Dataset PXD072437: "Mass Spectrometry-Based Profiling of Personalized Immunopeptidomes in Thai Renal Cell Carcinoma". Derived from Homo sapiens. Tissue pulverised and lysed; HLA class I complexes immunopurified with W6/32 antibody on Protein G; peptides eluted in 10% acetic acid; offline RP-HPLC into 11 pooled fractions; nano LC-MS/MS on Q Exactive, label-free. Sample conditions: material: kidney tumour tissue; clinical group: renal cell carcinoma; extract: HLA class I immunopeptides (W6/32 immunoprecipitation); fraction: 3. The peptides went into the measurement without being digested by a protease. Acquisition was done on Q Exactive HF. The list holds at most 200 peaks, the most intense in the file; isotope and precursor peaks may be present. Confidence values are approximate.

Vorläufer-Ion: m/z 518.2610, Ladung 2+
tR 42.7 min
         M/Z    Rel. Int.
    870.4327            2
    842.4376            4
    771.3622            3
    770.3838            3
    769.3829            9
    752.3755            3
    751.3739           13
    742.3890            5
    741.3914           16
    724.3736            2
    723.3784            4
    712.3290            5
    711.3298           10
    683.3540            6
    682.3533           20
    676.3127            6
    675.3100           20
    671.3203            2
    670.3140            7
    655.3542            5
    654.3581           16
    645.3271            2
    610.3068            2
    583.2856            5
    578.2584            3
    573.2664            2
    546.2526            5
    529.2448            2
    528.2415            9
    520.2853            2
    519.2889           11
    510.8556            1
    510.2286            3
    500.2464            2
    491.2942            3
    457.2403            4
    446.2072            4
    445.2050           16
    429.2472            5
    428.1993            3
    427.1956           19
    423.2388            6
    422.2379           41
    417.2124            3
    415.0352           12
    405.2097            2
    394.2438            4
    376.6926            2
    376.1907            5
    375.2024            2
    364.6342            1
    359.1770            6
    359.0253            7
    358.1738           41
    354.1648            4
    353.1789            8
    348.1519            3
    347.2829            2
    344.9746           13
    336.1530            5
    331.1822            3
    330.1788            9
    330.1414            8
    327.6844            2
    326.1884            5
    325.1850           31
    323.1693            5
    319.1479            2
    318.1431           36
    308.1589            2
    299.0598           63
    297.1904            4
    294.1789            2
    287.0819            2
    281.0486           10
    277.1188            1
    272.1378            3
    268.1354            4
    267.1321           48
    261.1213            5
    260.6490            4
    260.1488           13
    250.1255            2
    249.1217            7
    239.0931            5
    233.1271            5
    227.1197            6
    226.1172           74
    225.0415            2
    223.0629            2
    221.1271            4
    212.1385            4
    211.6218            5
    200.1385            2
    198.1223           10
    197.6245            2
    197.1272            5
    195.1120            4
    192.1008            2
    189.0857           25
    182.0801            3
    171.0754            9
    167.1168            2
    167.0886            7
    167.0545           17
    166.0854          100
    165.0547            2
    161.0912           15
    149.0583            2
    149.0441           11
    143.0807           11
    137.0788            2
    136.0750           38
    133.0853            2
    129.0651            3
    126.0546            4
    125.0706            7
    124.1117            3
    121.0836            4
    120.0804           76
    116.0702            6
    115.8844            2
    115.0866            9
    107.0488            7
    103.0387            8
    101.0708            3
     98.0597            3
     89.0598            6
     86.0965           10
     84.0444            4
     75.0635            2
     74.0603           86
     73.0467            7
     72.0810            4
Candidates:
1. PQVPPYSTF	secure
Modifications: none
Chemical formula: C50H70N10O14
Calculated monoisotopic mass: 1034.5073 Da
Intensity explained: 64%
Protein: Heat shock protein beta-8 (HSPB8, Q9UJY1)
Neutral mass: 1034.507 Da
What each peak is: 166.0854 [y1] | 267.1321 [y2] | 354.1648 [y3] | 711.3298 [y6] | 226.1172 [b2] | 325.1850 [b3] | 422.2379 [b4] | 682.3533 [b6] | 769.3829 [b7] | 870.4327 [b8] | 249.1217 [y2-H2O] | 336.1530 [y3-H2O] | 308.1589 [b3-NH3] | 405.2097 [b4-NH3] | 751.3739 [b7-H2O] | 198.1223 [a2] | 297.1904 [a3] | 394.2438 [a4] | 654.3581 [a6] | 741.3914 [a7] | 842.4376 [a8] | 161.0912 [internal-ST-CO] | 167.1168 [internal-PP-CO] | 171.0754 [internal-ST-H2O] | 189.0857 [internal-ST] | 195.1120 [internal-PP] | 197.1272 [internal-VP] | 233.1271 [internal-PY-CO] | 261.1213 [internal-PY] | 294.1789 [internal-VPP] | 330.1414 [internal-PYS-H2O] | 348.1519 [internal-PYS] | 358.1738 [internal-PPY] | 445.2050 [internal-PPYS] | 457.2403 [internal-VPPY] | 546.2526 [internal-PPYST] | 72.0810 [Imm-V] | 74.0603 [Imm-T] | 84.0444 [Imm-Q-NH3] | 101.0708 [Imm-Q] | 120.0804 [Imm-F] | 136.0750 [Imm-Y] | 75.0635 [Imm-T isotope] | 121.0836 [Imm-F isotope] | 137.0788 [Imm-Y isotope] | 167.0886 [y1 isotope] | 227.1197 [b2 isotope] | 250.1255 [y2-H2O isotope] | 268.1354 [y2 isotope] | 326.1884 [b3 isotope] | 359.1770 [internal-PPY isotope] | 423.2388 [b4 isotope] | 446.2072 [internal-PPYS isotope] | 655.3542 [a6 isotope] | 683.3540 [b6 isotope] | 712.3290 [y6 isotope] | 742.3890 [a7 isotope] | 752.3755 [b7-H2O isotope] | 770.3838 [b7 isotope]